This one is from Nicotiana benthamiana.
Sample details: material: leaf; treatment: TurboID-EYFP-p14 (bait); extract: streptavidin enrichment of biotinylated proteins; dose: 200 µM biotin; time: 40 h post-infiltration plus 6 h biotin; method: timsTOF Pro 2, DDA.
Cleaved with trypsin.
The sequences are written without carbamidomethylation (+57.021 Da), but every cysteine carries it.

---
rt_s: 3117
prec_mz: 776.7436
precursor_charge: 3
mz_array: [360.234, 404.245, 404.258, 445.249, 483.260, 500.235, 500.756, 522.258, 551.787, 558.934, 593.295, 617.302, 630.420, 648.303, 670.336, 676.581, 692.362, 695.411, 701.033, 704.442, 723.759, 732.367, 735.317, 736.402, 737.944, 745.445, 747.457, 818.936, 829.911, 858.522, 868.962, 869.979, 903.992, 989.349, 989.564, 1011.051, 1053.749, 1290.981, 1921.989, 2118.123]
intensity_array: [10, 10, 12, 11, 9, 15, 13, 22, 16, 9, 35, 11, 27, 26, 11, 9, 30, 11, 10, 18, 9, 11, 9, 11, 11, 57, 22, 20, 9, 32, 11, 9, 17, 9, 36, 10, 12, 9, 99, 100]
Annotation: y4 at 404.25, y6 at 630.42, y7 at 745.45, y8 at 858.52, y9 at 989.56, y14++ at 818.94, y16++ at 903.99, y17 at 1921.99, y18++ at 1011.05, y19 at 2118.12, b5 at 522.26, b6 at 593.30, b7 at 692.36, b12++ at 670.34, y13-H2O++ at 736.40
Shortlist: {"[-17.0265]-QVPVDAVFQKDEMIDIIGVTK": "99%"}
PTMs: cyclisation to pyroglutamate on the N-terminus; Molecular formula: C105H170N24O33S; Calculated monoisotopic mass: 2327.2083 Da; Mass error: +0.3 ppm; Explained intensity: 63%; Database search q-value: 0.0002